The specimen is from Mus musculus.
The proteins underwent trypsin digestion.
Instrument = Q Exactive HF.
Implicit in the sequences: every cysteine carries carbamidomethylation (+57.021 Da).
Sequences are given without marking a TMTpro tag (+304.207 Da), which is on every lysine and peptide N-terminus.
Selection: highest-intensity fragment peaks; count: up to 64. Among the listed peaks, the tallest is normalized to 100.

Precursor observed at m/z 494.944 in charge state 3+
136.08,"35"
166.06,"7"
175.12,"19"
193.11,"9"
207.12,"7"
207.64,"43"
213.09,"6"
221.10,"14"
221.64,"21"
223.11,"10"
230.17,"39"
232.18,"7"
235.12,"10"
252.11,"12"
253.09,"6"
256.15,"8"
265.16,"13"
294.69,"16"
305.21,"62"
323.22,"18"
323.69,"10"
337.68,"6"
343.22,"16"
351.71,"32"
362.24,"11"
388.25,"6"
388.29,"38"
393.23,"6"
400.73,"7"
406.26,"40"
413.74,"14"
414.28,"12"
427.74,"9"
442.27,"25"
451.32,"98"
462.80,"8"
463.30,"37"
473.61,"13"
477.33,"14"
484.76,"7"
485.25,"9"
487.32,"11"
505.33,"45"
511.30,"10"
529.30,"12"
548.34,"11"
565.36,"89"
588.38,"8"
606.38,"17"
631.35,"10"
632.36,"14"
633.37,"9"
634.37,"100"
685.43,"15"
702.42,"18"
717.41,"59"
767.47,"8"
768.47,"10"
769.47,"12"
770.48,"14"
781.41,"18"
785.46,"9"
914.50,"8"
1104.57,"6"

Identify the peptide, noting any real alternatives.
TVEM(ox)HNK [99%]

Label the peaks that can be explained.
451.32 = y1 +K | 565.36 = y2 +N | 702.42 = y3 +H | 351.71 = y3++ | 406.26 = b1 +T | 505.33 = b2 +V | 634.37 = b3 +E | 781.41 = b4 +M(ox) | 548.34 = y2-NH3 | 785.46 = y4-CH4SO | 914.50 = y5-CH4SO | 487.32 = b2-H2O | 717.41 = b4-CH4SO | 477.33 = a2 | 606.38 = a3 | 473.61 = prec-CH4SO+++ | 305.21 = cleaved tag

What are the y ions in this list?
y1, y2 and y3.